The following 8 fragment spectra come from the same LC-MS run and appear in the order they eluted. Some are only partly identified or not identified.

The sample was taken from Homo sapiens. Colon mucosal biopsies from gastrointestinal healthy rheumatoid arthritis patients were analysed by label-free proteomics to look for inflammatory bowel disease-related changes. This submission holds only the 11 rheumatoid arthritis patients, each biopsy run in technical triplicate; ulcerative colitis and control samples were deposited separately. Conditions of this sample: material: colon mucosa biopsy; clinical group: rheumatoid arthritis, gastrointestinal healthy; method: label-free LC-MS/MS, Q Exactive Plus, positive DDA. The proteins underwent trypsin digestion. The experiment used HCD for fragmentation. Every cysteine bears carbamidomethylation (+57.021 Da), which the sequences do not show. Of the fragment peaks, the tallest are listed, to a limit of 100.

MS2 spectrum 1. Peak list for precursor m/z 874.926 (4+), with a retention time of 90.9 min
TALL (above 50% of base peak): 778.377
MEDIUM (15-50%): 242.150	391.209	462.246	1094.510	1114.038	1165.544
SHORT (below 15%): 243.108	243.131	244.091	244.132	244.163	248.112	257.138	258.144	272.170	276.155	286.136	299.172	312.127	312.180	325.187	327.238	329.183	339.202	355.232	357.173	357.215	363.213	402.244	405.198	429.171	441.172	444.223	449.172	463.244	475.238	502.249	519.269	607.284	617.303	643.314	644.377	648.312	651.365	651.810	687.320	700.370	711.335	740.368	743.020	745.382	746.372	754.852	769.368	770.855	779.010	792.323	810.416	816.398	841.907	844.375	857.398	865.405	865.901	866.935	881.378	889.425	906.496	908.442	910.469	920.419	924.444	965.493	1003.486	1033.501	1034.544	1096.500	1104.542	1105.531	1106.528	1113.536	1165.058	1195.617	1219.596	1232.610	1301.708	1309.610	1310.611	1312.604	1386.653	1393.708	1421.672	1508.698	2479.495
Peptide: LAGIENQSLDQTPQSHSSEQIQAIKEEEEEK picked at isotope +1
Match probability: 85%
Close rivals: none found
Modifications: none
Calculated mass: 3494.6649 Da
Annotation:
* 242.150 = b3
* 258.144 = y2-H2O
* 276.155 = y2
* 327.238 = a4
* 355.232 = b4
* 405.198 = y3
* 792.323 = y6
* 857.398 = y22^3+
* 920.419 = y7
* 1033.501 = y8
* 1104.542 = y9
* 1113.536 = y19^2+
* 1114.038 = y19^2+ 13C
* 1232.610 = y10

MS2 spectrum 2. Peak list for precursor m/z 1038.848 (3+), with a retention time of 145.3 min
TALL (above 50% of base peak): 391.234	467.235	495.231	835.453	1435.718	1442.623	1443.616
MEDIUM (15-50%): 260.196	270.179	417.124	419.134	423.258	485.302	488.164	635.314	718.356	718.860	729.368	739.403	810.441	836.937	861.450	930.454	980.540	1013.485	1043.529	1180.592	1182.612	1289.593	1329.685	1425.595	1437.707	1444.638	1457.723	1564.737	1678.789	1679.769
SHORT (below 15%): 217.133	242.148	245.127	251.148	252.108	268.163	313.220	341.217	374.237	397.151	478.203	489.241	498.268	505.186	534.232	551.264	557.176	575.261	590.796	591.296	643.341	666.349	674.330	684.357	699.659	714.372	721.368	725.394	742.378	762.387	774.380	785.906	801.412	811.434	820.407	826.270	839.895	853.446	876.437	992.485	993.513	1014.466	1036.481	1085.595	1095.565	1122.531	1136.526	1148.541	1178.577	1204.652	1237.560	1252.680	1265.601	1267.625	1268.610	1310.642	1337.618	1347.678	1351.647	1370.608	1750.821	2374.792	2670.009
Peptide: DKNHPAVVMWSVAN[+0.9840]EPASHLESAGYYLK
Match probability: 70%
Close rivals: DKNHPAVVMWSVANEPASHLESAGYYLK picked at isotope +1 (15%)
Annotation (best match):
* 260.196 = y2
* 268.163 = internal PAV
* 270.179 = internal AVV
* 423.258 = y3
* 467.235 = a4
* 478.203 = b4-NH3
* 495.231 = b4
* 498.268 = internal PAVVM
* 575.261 = b5-NH3
* 590.796 = y10^2+
* 591.296 = y10^2+ 13C
* 635.314 = internal PASHLE
* 643.341 = y5
* 674.330 = b12-NH3^2+
* 714.372 = y6
* 718.356 = b13^2+
* 718.860 = b13^2+ 13C
* 762.387 = b7
* 774.380 = y14-NH3^2+
* 801.412 = y7
* 861.450 = b8
* 930.454 = y8
* 992.485 = b9
* 1036.481 = b19^2+
* 1043.529 = y9
* 1148.541 = b21-H2O^2+
* 1178.577 = b10
* 1180.592 = y10
* 1265.601 = b11
* 1267.625 = y11
* 1310.642 = y24^2+
* 1337.618 = b25-H2O^2+
* 1435.718 = b13
* 1564.737 = y14
* 1679.769 = b15
* 1750.821 = y16

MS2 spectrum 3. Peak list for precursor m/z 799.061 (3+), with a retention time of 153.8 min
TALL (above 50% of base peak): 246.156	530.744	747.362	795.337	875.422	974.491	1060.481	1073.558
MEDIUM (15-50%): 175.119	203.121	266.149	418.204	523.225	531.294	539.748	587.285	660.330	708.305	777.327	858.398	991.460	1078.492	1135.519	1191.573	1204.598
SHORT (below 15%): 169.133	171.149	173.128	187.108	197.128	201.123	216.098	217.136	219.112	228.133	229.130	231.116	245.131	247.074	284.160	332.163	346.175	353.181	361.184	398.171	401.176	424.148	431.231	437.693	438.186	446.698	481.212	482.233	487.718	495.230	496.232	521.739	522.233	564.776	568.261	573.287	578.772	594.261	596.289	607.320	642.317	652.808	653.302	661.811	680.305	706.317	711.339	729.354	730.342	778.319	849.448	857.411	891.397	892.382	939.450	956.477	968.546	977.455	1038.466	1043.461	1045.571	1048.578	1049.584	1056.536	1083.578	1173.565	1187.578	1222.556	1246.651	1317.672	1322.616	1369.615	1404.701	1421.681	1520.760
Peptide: N[+0.9840]GNHVANSPVSIMVVQSEIGDAR
Match probability: 95%
Close rivals: NGN[+0.9840]HVANSPVSIMVVQSEIGDAR (5%)
Modifications: deamidation on N1
Calculated mass: 2394.1598 Da
Annotation (best match):
* 169.133 = internal PV-CO
* 173.128 = internal SI-CO
* 175.119 = y1
* 187.108 = internal VS
* 197.128 = internal PV
* 201.123 = internal SI
* 203.121 = internal MV-CO
* 216.098 = internal QS
* 217.136 = internal IM-CO
* 228.133 = internal VQ
* 229.130 = y2-NH3
* 231.116 = internal MV
* 245.131 = internal IM
* 246.156 = y2
* 266.149 = y5^2+
* 284.160 = internal SPV
* 332.163 = internal SIM
* 361.184 = y3
* 398.171 = b8^2+
* 401.176 = y4-NH3
* 418.204 = y4
* 431.231 = internal VSIM
* 437.693 = b9-H2O^2+
* 438.186 = b9-NH3^2+
* 446.698 = b9^2+
* 487.718 = b10-NH3^2+
* 495.230 = a5
* 496.232 = b10^2+
* 523.225 = b5
* 530.744 = b11-H2O^2+
* 531.294 = y5
* 539.748 = b11^2+
* 587.285 = b12-H2O^2+
* 594.261 = b6
* 596.289 = b12^2+
* 642.317 = y6-H2O
* 652.808 = b13-H2O^2+
* 653.302 = b13-NH3^2+
* 660.330 = y6
* 661.811 = b13^2+
* 708.305 = b7
* 711.339 = b14^2+
* 729.354 = y7-H2O
* 730.342 = y7-NH3
* 747.362 = y7
* 777.327 = b8-H2O
* 795.337 = b8
* 857.411 = y8-H2O
* 858.398 = y8-NH3
* 875.422 = y8
* 892.382 = b9
* 956.477 = y9-H2O
* 974.491 = y9
* 991.460 = b10
* 1056.536 = y10-NH3
* 1060.481 = b11-H2O
* 1073.558 = y10
* 1078.492 = b11
* 1173.565 = b12-H2O
* 1187.578 = y11-NH3
* 1191.573 = b12
* 1204.598 = y11
* 1317.672 = y12
* 1322.616 = b13
* 1404.701 = y13
* 1421.681 = b14
* 1520.760 = b15

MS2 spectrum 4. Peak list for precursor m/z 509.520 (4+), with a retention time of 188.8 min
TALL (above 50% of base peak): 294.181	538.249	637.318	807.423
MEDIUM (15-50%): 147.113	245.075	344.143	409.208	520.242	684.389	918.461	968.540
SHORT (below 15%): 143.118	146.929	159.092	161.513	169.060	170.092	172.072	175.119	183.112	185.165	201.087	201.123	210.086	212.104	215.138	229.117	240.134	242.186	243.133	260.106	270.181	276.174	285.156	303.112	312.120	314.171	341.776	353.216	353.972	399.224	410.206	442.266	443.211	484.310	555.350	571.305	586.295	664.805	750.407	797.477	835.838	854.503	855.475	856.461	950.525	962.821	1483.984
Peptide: LKLEAELGNMQGLVEDFK picked at isotope +1
Match probability: 90%
Close rivals: none found
Modifications: none
Calculated mass: 2033.0503 Da
Annotation:
* 147.113 = y1
* 172.072 = internal GN
* 201.087 = internal EA
* 201.123 = internal VE-CO
* 215.138 = internal LE-CO
* 229.117 = internal VE
* 242.186 = b2
* 243.133 = internal LE
* 245.075 = internal ED
* 260.106 = internal MQ
* 270.181 = internal GLV
* 285.156 = internal LGN
* 294.181 = y2
* 303.112 = internal GNM
* 314.171 = internal LEA
* 344.143 = internal VED
* 399.224 = internal GLVE
* 409.208 = y3
* 442.266 = internal KLEA
* 443.211 = internal LEAE
* 484.310 = b4
* 520.242 = y4-H2O
* 538.249 = y4
* 555.350 = b5
* 637.318 = y5
* 684.389 = b6
* 750.407 = y6
* 797.477 = b7
* 807.423 = y7
* 854.503 = b8
* 918.461 = y8-NH3
* 950.525 = b9-H2O
* 968.540 = b9

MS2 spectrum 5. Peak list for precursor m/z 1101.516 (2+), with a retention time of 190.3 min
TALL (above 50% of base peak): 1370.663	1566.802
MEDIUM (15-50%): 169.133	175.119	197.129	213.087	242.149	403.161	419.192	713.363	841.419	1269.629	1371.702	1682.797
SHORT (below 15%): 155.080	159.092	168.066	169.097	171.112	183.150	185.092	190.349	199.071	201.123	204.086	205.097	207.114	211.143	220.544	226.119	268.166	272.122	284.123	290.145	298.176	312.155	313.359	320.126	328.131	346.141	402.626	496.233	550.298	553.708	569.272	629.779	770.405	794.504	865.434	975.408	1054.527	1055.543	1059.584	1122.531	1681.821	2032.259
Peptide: ESFGVDPVTSQNVQYFLDR picked at isotope +1
Match probability: 90%
Close rivals: none found
Modifications: none
Calculated mass: 2200.0437 Da
Annotation:
* 169.133 = internal PV-CO
* 175.119 = y1
* 185.092 = internal DP-CO
* 197.129 = internal PV
* 199.071 = b2-H2O
* 201.123 = internal VT
* 205.097 = internal FG
* 213.087 = internal DP
* 272.122 = internal GVD
* 290.145 = y2
* 298.176 = internal PVT
* 312.155 = internal VDP
* 346.141 = b3-H2O
* 403.161 = b4-H2O
* 419.192 = internal FGVD
* 550.298 = y4
* 713.363 = y5
* 841.419 = y6
* 1054.527 = y8
* 1269.629 = y10
* 1370.663 = y11
* 1566.802 = y13
* 1681.821 = y14

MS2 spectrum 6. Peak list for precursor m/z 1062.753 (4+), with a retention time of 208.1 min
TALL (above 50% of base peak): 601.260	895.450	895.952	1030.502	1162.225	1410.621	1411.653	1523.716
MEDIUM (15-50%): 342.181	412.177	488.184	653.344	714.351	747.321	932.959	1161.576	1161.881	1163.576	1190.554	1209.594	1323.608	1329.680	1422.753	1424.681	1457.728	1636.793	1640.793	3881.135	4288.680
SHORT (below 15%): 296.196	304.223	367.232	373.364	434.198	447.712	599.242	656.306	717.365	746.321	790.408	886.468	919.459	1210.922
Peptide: [+43.0058]-ALNEACESVIQTACKHIRSGDPMILSCLMEHLYTEK
Match probability: 90%
Close rivals: none found
Modifications: carbamylation on the N-terminus
Calculated mass: 4246.9942 Da
Annotation:
* 342.181 = b3
* 653.344 = y5
* 790.408 = y6
* 919.459 = y7
* 932.959 = y15^2+
* 1163.576 = y9
* 1323.608 = y10
* 1329.680 = y22^2+
* 1410.621 = y11
* 1523.716 = y12
* 1636.793 = y13

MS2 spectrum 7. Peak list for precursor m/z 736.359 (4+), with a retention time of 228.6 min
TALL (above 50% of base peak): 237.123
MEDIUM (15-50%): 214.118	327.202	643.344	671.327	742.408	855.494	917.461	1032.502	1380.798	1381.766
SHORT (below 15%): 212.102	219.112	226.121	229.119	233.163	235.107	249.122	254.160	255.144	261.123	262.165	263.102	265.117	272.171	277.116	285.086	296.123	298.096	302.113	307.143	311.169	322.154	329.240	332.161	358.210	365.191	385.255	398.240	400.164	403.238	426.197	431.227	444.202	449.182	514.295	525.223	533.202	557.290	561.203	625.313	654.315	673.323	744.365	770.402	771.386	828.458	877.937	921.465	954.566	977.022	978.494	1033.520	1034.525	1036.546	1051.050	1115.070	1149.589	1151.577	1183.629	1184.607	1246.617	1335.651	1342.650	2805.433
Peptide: TYWDFEFPRPFLPNVDFVGGLHCK picked at isotope +1
Match probability: 90%
Close rivals: none found
Modifications: only the fixed ones
Calculated mass: 2940.4058 Da
Annotation:
* 214.118 = internal VGG
* 237.123 = a2
* 265.117 = b2
* 307.143 = y2
* 311.169 = internal PNV
* 327.202 = internal VGGL
* 358.210 = internal PFL
* 365.191 = internal GGLH
* 426.197 = internal PNVD
* 444.202 = y3
* 449.182 = internal WDF
* 557.290 = y4
* 654.315 = y6-NH3
* 671.327 = y6
* 770.402 = y7
* 917.461 = y8
* 977.022 = y17^2+
* 1032.502 = y9
* 1115.070 = y19^2+
* 1342.650 = y12

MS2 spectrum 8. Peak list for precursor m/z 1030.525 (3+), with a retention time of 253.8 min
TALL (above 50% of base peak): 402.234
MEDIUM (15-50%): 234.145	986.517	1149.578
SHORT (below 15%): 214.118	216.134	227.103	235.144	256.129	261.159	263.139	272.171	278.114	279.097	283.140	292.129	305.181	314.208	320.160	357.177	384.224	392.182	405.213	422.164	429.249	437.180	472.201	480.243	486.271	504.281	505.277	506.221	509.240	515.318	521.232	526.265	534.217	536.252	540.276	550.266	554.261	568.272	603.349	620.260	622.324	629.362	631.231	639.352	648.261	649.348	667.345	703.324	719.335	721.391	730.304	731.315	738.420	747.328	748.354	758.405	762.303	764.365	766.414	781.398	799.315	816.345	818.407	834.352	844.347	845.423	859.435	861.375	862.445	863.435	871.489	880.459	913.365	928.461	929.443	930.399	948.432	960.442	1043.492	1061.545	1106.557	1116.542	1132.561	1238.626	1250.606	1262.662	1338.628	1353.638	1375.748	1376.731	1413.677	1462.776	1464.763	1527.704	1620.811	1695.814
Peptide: VYGSFLVNPESGYNVSLLYDLENLPASK picked at isotope +1
Match probability: 90%
Close rivals: none found
Modifications: none
Calculated mass: 3087.5441 Da
Annotation:
* 214.118 = internal VN
* 216.134 = y2-H2O
* 227.103 = internal PE
* 234.145 = y2
* 235.144 = a2
* 256.129 = internal PAS
* 261.159 = internal FL
* 263.139 = b2
* 278.114 = internal YN
* 279.097 = internal YD
* 292.129 = internal GSF
* 305.181 = y3
* 314.208 = internal SLL
* 320.160 = b3
* 357.177 = internal LEN
* 384.224 = y4-H2O
* 392.182 = internal LYD
* 402.234 = y4
* 405.213 = internal GSFL
* 422.164 = internal SGYN
* 472.201 = internal DLEN
* 515.318 = y5
* 526.265 = a5
* 534.217 = internal PESGY
* 536.252 = b5-H2O
* 554.261 = b5
* 629.362 = y6
* 639.352 = a6
* 648.261 = internal PESGYN
* 667.345 = b6
* 738.420 = a7
* 758.405 = y7
* 766.414 = b7
* 862.445 = b8-H2O
* 863.435 = b8-NH3
* 871.489 = y8
* 880.459 = b8
* 986.517 = y9
* 1106.557 = b10
* 1132.561 = y10-NH3
* 1149.578 = y10
* 1250.606 = b12
* 1262.662 = y11
* 1375.748 = y12
* 1413.677 = b13
* 1462.776 = y13
* 1527.704 = b14
* 1695.814 = b16-H2O